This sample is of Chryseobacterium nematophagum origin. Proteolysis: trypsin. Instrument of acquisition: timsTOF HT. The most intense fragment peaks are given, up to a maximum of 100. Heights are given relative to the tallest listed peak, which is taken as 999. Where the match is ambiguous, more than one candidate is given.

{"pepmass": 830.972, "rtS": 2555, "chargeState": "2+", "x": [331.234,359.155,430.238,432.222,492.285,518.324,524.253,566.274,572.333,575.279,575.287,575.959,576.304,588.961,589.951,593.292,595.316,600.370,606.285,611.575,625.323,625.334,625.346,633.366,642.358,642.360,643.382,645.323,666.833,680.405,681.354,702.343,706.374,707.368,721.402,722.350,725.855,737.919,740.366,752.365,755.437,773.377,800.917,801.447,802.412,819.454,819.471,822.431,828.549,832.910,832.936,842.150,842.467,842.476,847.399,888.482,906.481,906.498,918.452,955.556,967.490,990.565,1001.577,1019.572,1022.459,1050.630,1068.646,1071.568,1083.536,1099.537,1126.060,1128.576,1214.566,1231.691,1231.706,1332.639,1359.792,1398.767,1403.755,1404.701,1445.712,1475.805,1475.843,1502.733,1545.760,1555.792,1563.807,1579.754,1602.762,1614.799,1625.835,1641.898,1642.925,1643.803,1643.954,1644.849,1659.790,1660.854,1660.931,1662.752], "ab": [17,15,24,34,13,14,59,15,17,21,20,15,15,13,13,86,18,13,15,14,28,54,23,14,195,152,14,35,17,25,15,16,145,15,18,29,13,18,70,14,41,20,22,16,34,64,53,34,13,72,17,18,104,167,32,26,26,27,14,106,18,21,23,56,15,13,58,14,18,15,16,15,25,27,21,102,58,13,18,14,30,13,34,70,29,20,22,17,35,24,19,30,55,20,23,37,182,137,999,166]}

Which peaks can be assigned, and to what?
432.222: y4
642.358: y6 +PI
755.437: y7 +I
842.476: y8 +S
955.556: y9 +L
1068.646: y10 +L
1231.706: y11 +Y
1359.792: y12 +K
680.405: y12(2+)
737.919: y13(2+) +D
593.292: b5
706.374: b6 +L
819.454: b7 +L
906.498: b8 +S
1019.572: b9 +I
625.334: y6-NH3
1050.630: y10-H2O
575.279: b5-H2O
801.447: b7-H2O
888.482: b8-H2O
1001.577: b9-H2O
1660.931: precursor

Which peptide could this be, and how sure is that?
* SVDKYLLSIPINNGK, firm, 99%

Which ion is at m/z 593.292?
What appears at m/z 593.292 is b5, namely the first 5 residues (SVDKY), charge 1+.

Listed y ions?
y4, y6, y7, y8, y9, y10, y11, y12 and y13.